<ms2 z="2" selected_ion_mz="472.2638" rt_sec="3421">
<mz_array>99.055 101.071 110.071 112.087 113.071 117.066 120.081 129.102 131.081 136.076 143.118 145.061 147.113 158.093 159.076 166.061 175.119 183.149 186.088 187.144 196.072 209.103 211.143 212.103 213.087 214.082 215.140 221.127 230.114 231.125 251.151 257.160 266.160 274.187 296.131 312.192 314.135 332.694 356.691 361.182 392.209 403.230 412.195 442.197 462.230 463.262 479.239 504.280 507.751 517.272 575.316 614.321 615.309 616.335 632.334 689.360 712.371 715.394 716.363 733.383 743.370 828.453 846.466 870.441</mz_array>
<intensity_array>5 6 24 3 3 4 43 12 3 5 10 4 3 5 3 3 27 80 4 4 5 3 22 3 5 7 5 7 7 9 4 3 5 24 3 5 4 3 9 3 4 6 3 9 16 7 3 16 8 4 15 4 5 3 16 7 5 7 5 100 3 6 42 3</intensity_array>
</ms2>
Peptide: PLTQTEVR, 99%
Mods: none
Elemental formula: C40H70N12O14
Theoretical neutral mass: 942.5134 Da
Precursor error: -0.4 ppm
Intensity explained: 58%
Cleavages seen: 7 of 7
Specificity: one end was not made by the enzyme
Order not shown by the fragments: none
Assignments: y6 = 733.383, a2 = 183.149, y7 = 846.466, y1 = 175.119, y2 = 274.187, b2 = 211.143, y5 = 632.334, y4 = 504.280, prec-H2O 2+ = 463.262, internal TQ = 230.114, immonium Q = 101.071, y7-H2O = 828.453, y3 = 403.230, y1-NH3 = 158.093, b3 = 312.192, internal LT = 215.140, y5-NH3 = 615.309, y5-H2O = 614.321, internal LT-CO = 187.144, y2-NH3 = 257.160, internal TQ-H2O = 212.103, immonium R-NH3 = 112.087

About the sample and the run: Sampled organism(s): Cupriavidus metallidurans CH34. For digestion, trypsin was used. Instrument and fragmentation method: Orbitrap Exploris 480, HCD.